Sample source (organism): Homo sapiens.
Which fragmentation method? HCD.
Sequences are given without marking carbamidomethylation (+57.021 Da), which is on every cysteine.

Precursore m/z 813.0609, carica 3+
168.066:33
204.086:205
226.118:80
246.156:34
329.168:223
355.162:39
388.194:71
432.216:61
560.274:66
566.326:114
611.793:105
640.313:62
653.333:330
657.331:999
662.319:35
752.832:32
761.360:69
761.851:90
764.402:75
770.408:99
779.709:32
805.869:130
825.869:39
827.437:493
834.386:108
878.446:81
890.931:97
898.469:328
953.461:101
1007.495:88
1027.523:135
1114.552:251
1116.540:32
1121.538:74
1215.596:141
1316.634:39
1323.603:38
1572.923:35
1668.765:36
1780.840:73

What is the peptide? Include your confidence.
GSSRPPAPQENTTSEAGLPQGEAR
Conf.: 99%

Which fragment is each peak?
246.156 (y2); 432.216 (y4); 560.274 (y5); 657.331 (y6); 329.168 (y6(2+)); 770.408 (y7); 827.437 (y8); 898.469 (y9); 1027.523 (y10); 1114.552 (y11); 1215.596 (y12); 1316.634 (y13); 388.194 (b4); 653.333 (b7); 878.446 (b9); 1007.495 (b10); 1121.538 (b11); 611.793 (b12(2+)); 1323.603 (b13); 662.319 (b13(2+)); 805.869 (b16(2+)); 834.386 (b17(2+)); 1780.840 (b18); 890.931 (b18(2+)); 640.313 (y6-NH3); 761.360 (b15-H2O(2+)); 761.851 (b15-NH3(2+)); 825.869 (b17-NH3(2+)); 226.118 (PQ internal); 355.162 (PQE internal)